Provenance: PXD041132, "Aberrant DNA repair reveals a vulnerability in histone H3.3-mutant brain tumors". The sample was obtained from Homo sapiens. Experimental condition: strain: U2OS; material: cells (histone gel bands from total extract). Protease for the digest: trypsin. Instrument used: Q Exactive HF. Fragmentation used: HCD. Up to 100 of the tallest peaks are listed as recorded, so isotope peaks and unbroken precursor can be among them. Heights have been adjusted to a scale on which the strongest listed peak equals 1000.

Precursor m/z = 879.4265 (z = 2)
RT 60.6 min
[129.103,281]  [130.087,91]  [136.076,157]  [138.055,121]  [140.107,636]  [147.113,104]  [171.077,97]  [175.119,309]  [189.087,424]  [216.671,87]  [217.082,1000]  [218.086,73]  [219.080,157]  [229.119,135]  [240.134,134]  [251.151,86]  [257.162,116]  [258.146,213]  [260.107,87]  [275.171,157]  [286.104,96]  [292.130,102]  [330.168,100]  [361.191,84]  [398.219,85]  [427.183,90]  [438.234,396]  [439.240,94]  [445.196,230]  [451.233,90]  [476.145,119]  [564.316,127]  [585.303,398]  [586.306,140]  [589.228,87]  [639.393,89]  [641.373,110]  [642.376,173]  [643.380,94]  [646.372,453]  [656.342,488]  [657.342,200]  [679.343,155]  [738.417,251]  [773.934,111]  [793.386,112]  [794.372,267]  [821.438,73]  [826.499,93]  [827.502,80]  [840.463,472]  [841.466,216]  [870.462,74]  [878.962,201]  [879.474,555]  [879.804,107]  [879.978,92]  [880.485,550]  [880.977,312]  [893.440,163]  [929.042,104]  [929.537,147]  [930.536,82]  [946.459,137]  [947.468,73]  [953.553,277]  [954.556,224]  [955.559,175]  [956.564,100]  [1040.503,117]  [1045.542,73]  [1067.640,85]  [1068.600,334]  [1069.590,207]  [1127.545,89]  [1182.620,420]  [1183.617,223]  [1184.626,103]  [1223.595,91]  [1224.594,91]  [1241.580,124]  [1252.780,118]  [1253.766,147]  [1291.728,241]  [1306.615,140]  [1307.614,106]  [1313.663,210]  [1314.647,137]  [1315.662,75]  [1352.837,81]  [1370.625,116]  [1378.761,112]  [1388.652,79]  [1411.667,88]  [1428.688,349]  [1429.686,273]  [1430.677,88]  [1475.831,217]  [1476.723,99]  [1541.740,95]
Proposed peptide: SEIDMNDIK(prop)AFYQK [90%]
PTMs: propionylation on K9 | Backbone bonds with an ion: 11 of 13 | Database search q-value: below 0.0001 | Protein: Annexin A1 (ANXA1, P04083) | Position in protein: 304-317 | Protein's organism: Homo sapiens | Observed mass: 1756.838 Da | Order not shown by the fragments: S1-E2, N6-D7
Annotation:
- 147.113: y1
- 275.171: y2
- 438.234: y3
- 585.303: y4
- 656.342: y5
- 840.463: y6
- 953.553: y7
- 1182.620: y9
- 1313.663: y10
- 1428.688: y11
- 217.082: b2
- 330.168: b3
- 445.196: b4
- 129.103: y1-H2O
- 130.087: y1-NH3
- 257.162: y2-H2O
- 258.146: y2-NH3
- 1411.667: y11-NH3
- 427.183: b4-H2O
- 189.087: a2
- 476.145: internal-DMND
- 136.076: immonium Y
- 218.086: b2 iso1
- 439.240: y3 iso1
- 586.306: y4 iso1
- 657.342: y5 iso1
- 841.466: y6 iso1
- 954.556: y7 iso1
- 955.559: y7 iso2
- 956.564: y7 iso3
- 1183.617: y9 iso1
- 1184.626: y9 iso2
- 1429.686: y11 iso1
- 1430.677: y11 iso2